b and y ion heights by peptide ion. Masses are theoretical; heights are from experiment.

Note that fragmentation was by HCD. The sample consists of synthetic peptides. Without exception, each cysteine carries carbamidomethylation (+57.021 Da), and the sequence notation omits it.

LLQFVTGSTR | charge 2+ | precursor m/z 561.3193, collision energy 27
-----
175.119 2.0 <y1>
227.175 39.0 <b2>
261.138 2.0 <y5²⁺>
276.167 3.0 <y2>
310.672 4.0 <y6²⁺>
355.234 43.0 <b3>
363.199 5.0 <y3>
420.220 38.0 <y4>
448.235 28.0 <y8²⁺>
502.302 12.0 <b4>
504.777 8.0 <y9²⁺>
521.268 89.0 <y5>
601.371 5.0 <b5>
620.336 60.0 <y6>
702.419 2.0 <b6>
767.405 100.0 <y7>
895.463 66.0 <y8>
1008.547 5.0 <y9>
-----

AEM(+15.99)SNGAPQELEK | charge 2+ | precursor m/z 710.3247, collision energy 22
-----
147.113 12.0 <y1>
201.087 6.0 <b2>
276.155 14.0 <y2>
348.122 20.0 <b3>
389.239 10.0 <y3>
435.154 8.0 <b4>
518.282 6.0 <y4>
549.197 12.0 <b5>
606.219 8.0 <b6>
610.285 50.0 <y11²⁺>
674.806 4.0 <y12²⁺>
677.256 30.0 <b7>
743.393 100.0 <y6>
814.430 12.0 <y7>
871.452 32.0 <y8>
985.495 12.0 <y9>
1031.410 2.0 <b10>
1072.527 24.0 <y10>
1144.494 4.0 <b11>
1219.562 4.0 <y11>
1273.536 6.0 <b12>
-----

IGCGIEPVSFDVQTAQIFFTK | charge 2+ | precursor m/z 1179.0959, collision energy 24
-----
248.160 12.9 <y2>
331.143 16.1 <b3>
388.165 35.5 <b4>
395.229 25.8 <y3>
501.249 41.9 <b5>
542.297 41.9 <y4>
630.292 100.0 <b6>
655.381 16.1 <y5>
727.344 3.2 <b7>
783.440 16.1 <y6>
826.413 45.2 <b8>
854.477 9.7 <y7>
864.454 16.1 <y15²⁺>
913.445 9.7 <b9>
928.975 12.9 <y16²⁺>
955.525 16.1 <y8>
1014.028 3.2 <y18²⁺>
1060.513 6.5 <b10>
1083.583 19.4 <y9>
1094.043 9.7 <y19²⁺>
1122.554 6.5 <y20²⁺>
1175.540 6.5 <b11>
1182.652 12.9 <y10>
1274.609 6.5 <b12>
1297.679 19.4 <y11>
1402.667 3.2 <b13>
1444.747 12.9 <y12>
1531.779 38.7 <y13>
1727.900 90.3 <y15>
1815.895 6.5 <b17>
1856.943 19.4 <y16>
-----

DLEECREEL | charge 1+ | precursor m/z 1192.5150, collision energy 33
-----
229.118 11.0 <b2>
358.161 20.0 <b3>
487.203 13.0 <b4>
546.288 8.0 <y4>
706.319 57.0 <y5>
803.335 16.0 <b6>
835.361 31.0 <y6>
932.378 10.0 <b7>
964.404 11.0 <y7>
1061.420 22.0 <b8>
1077.488 100.0 <y8>
-----

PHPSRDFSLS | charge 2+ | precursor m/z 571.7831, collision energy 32
-----
110.071 11.0 <imm(H)>
235.119 56.0 <b2>
454.727 1.0 <y8²⁺>
462.720 1.0 <b8²⁺>
523.257 8.0 <y9²⁺>
690.332 3.0 <b6>
811.394 2.0 <y7>
908.447 100.0 <y8>
1045.506 2.0 <y9>
-----

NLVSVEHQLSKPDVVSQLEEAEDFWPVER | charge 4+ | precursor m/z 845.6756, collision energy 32
-----
175.119 14.0 <y1>
228.134 20.0 <b2>
250.645 10.0 <y4²⁺>
304.162 6.0 <y2>
327.203 14.0 <b3>
343.685 3.0 <y5²⁺>
403.230 5.0 <y3>
414.235 2.0 <b4>
483.256 6.0 <b13³⁺>
500.283 100.0 <y4>
549.302 1.0 <b15³⁺>
578.312 1.0 <b16³⁺>
642.346 1.0 <b6>
686.362 44.0 <y5>
724.381 2.0 <b13²⁺>
768.401 2.0 <b21³⁺>
773.915 3.0 <b14²⁺>
779.405 3.0 <b7>
823.449 6.0 <b15²⁺>
833.430 27.0 <y6>
866.965 3.0 <b16²⁺>
907.463 6.0 <b8>
930.994 18.0 <b17²⁺>
948.457 28.0 <y7>
987.536 9.0 <b18²⁺>
1020.547 12.0 <b9>
1052.058 11.0 <b19²⁺>
1077.500 20.0 <y8>
1107.579 9.0 <b10>
1116.579 8.0 <b20²⁺>
1148.537 12.0 <y9>
1152.098 2.0 <b21²⁺>
1216.619 2.0 <b22²⁺>
1235.674 5.0 <b11>
1274.132 10.0 <b23²⁺>
1277.580 7.0 <y10>
1347.667 2.0 <b24²⁺>
1406.622 4.0 <y11>
1440.706 1.0 <b25²⁺>
1447.754 2.0 <b13>
1645.891 2.0 <b15>
-----

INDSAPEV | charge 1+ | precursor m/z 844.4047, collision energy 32
-----
228.134 7.0 <b2>
247.129 6.0 <y2>
343.161 8.0 <b3>
344.182 100.0 <y3>
415.219 6.0 <y4>
430.193 4.0 <b4>
501.230 3.0 <b5>
-----

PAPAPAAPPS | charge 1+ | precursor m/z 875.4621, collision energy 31
-----
169.097 23.0 <b2>
266.150 24.0 <b3>
300.155 100.0 <y3>
337.187 52.0 <b4>
434.240 19.0 <b5>
505.277 17.0 <b6>
539.282 31.0 <y6>
576.314 71.0 <b7>
673.367 23.0 <b8>
-----

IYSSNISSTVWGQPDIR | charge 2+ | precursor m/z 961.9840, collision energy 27
-----
175.119 16.7 <y1>
277.155 13.0 <b2>
288.203 27.8 <y2>
500.283 53.7 <y4>
565.262 5.6 <b5>
678.346 14.8 <b6>
685.363 48.1 <y6>
871.442 74.1 <y7>
953.457 16.7 <b9>
970.510 22.2 <y8>
1071.558 13.0 <y9>
1158.590 27.8 <y10>
1245.622 100.0 <y11>
1358.706 18.5 <y12>
1423.685 5.6 <b13>
1472.749 5.6 <y13>
1559.781 5.6 <y14>
1646.813 14.8 <y15>
-----

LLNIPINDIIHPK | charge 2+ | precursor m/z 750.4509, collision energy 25
-----
147.113 1.0 <y1>
227.175 8.0 <b2>
244.166 8.0 <y2>
341.218 66.0 <b3>
381.224 5.0 <y3>
454.302 18.0 <b4>
494.309 1.0 <y4>
523.803 15.0 <y9²⁺>
551.355 1.0 <b5>
580.345 4.0 <y10²⁺>
607.393 2.0 <y5>
637.367 6.0 <y11²⁺>
693.909 2.0 <y12²⁺>
836.462 3.0 <y7>
949.547 2.0 <y8>
1046.599 100.0 <y9>
1159.683 4.0 <y10>
1256.736 4.0 <b11>
1273.726 4.0 <y11>
-----

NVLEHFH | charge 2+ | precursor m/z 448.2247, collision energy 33
-----
156.077 75.0 <y1>
214.119 51.0 <b2>
303.145 87.0 <y2>
327.203 8.0 <b3>
341.669 10.0 <y5²⁺>
391.203 3.0 <y6²⁺>
440.204 55.0 <y3>
569.247 41.0 <y4>
593.304 3.0 <b5>
682.331 100.0 <y5>
781.399 4.0 <y6>
-----

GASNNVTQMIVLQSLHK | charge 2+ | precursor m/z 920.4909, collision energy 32
-----
129.066 6.0 <b2>
147.113 7.0 <y1>
216.098 7.0 <b3>
284.172 43.0 <y2>
330.141 4.0 <b4>
397.256 13.0 <y3>
444.184 15.0 <b5>
484.288 43.0 <y4>
543.252 27.0 <b6>
612.346 29.0 <y5>
644.300 6.0 <b7>
649.368 4.0 <y11²⁺>
725.430 56.0 <y6>
772.358 7.0 <b8>
824.499 52.0 <y7>
903.399 9.0 <b9>
937.583 44.0 <y8>
1016.483 4.0 <b10>
1068.623 46.0 <y9>
1115.551 3.0 <b11>
1196.682 27.0 <y10>
1297.730 100.0 <y11>
1396.798 17.0 <y12>
1510.841 6.0 <y13>
1624.884 2.0 <y14>
-----

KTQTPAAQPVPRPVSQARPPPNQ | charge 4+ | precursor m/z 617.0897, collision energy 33
-----
147.076 14.0 <y1>
230.150 1.0 <b2>
278.658 2.0 <b5²⁺>
314.177 5.0 <b6²⁺>
349.695 10.0 <b7²⁺>
358.208 8.0 <b3>
413.725 4.0 <b8²⁺>
455.225 2.0 <y4>
459.256 10.0 <b4>
462.251 2.0 <b9²⁺>
552.278 8.0 <y5>
627.346 29.0 <b6>
638.694 13.0 <b18³⁺>
671.045 2.0 <b19³⁺>
698.383 20.0 <b7>
722.394 43.0 <y13²⁺>
771.929 3.0 <y14²⁺>
773.761 14.0 <b22³⁺>
820.455 100.0 <y15²⁺>
826.442 10.0 <b8>
884.484 1.0 <y16²⁺>
1190.628 1.0 <y11>
-----